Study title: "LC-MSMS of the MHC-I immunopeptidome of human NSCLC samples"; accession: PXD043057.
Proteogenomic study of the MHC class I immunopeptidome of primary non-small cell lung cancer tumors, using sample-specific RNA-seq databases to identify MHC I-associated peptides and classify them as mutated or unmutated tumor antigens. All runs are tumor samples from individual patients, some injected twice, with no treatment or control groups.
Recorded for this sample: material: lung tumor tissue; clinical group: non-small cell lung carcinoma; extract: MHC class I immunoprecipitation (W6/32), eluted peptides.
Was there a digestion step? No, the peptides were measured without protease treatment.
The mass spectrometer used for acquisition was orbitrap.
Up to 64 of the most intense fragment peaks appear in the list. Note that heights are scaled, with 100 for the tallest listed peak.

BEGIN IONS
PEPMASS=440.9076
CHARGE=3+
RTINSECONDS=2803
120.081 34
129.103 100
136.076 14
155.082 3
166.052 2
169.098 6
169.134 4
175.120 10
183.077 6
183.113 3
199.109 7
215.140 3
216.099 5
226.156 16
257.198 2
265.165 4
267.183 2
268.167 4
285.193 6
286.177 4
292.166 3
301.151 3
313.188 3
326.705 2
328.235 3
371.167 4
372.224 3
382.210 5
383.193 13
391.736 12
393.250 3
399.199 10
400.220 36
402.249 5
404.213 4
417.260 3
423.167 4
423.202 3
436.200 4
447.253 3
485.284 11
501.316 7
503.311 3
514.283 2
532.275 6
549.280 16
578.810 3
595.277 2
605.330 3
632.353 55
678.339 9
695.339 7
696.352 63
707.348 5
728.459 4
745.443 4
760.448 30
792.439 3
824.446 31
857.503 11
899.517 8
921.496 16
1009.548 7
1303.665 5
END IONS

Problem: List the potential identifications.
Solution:
#1 KGVDPKFLRNM[Oxidation] (0.99)

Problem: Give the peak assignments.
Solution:
166.052  y1
436.200  y3
549.280  y4
696.352  y5
824.446  y6
921.496  y7
285.193  b3
400.220  b4
313.188  b6 2+
216.099  y2-CH4SO
485.284  y4-CH4SO
632.353  y5-CH4SO
760.448  y6-CH4SO
404.213  y6-NH3 2+
857.503  y7-CH4SO
169.098  b2-NH3
267.183  b3-H2O
268.167  b3-NH3
382.210  b4-H2O
383.193  b4-NH3
257.198  a3
372.224  a4
417.260  internal FLR
120.081  imm. F

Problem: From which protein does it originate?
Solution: Large ribosomal subunit protein eL29 (RPL29, P47914), residues 33 to 43.

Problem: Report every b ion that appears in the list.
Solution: b3, b4 and b6.

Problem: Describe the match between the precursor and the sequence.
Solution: m/z calculated: 440.9079. Resulting error: -0.8 ppm.

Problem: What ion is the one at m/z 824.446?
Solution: m/z 824.446, ion y6, the last 6 residues (KFLRNM), charge 1+.